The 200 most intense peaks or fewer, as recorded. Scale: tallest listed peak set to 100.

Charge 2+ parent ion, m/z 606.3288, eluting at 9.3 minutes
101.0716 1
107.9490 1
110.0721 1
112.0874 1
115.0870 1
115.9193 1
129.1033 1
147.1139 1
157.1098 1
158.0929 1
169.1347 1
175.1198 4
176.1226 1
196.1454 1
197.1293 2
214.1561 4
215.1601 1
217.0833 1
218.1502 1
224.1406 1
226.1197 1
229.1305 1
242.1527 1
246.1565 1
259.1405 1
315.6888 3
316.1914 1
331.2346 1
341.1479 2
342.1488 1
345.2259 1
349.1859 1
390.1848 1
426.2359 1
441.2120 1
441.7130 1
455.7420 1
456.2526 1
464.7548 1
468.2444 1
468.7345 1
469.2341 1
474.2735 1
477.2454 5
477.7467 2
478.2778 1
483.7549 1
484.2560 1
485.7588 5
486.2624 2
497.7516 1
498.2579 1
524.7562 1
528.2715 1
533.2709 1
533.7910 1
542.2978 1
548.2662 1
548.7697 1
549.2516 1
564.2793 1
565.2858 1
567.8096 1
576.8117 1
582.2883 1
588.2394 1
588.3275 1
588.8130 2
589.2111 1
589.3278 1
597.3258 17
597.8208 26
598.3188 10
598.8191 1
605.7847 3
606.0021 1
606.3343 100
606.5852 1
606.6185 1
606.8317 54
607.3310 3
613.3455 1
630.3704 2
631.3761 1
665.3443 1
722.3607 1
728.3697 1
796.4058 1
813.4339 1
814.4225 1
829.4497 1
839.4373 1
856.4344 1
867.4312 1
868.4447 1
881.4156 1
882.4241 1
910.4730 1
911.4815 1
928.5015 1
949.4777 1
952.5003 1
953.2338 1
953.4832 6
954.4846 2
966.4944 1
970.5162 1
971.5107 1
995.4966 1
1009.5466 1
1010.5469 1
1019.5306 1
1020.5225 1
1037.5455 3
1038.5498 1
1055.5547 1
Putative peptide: QLPQDREVAR
Confidence: very high
Modified residues: none
Molecular formula: C50H86N18O17
Theoretical neutral mass: 1210.6418 Da
Precursor error: +1.0 ppm
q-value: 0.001
Source protein: MinD superfamily P-loop ATPase, contains an inserted ferredoxin domain (SAMN02745219_02245, A0A1M6I8J6)
Position in protein: 240-249
Neutral mass: 1210.643 Da
Peptide ends: one end was not made by the enzyme
Ions assigned: 175.1198: y1 | 246.1565: y2 | 345.2259: y3 | 474.2735: y4 | 630.3704: y5 | 315.6888: y5^2 | 970.5162: y8 | 485.7588: y8^2 | 542.2978: y9^2 | 242.1527: b2 | 582.2883: b5 | 867.4312: b7 | 966.4944: b8 | 483.7549: b8^2 | 1037.5455: b9 | 157.1098: y1-18 | 158.0929: y1-17 | 229.1305: y2-17 | 456.2526: y4-18 | 613.3455: y5-17 | 728.3697: y6-17 | 856.4344: y7-17 | 952.5003: y8-18 | 953.4832: y8-17 | 477.2454: y8-17^2 | 533.7910: y9-17^2 | 224.1406: b2-18 | 564.2793: b5-18 | 949.4777: b8-17 | 1019.5306: b9-18 | 1020.5225: b9-17 | 101.0716: a1 | 214.1561: a2 | 839.4373: a7 | 1009.5466: a9 | 597.3258: p-18^2 | 597.8208: p-17^2 | 606.3343: p^2 | 226.1197: int PQ | 341.1479: int PQD | 112.0874: Imm-R-17 | 176.1226: y1 iso1 | 215.1601: a2 iso1 | 316.1914: y5^2 iso1 | 342.1488: int PQD iso1 | 477.7467: y8-17^2 iso1 | 484.2560: b8^2 iso1 | 486.2624: y8^2 iso1 | 565.2858: b5-18 iso1 | 598.3188: p-17^2 iso1 | 598.8191: p-17^2 iso2 | 606.8317: p^2 iso1 | 607.3310: p^2 iso2 | 631.3761: y5 iso1 | 954.4846: y8-17 iso1 | 1010.5469: a9 iso1 | 1038.5498: b9 iso1

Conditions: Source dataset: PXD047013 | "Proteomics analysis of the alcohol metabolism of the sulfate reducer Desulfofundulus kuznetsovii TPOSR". The sample was obtained from Desulfofundulus sp. TPOSR. Experimental condition: strain: TPOSR (DSM 110707); genome: GCF_011393055.1; material: cells; treatment: methanol (20 mM) as electron donor; time: mid-exponential phase. Proteins were digested with trypsin. Acquisition details: instrument Orbitrap Exploris 480, fragmentation HCD.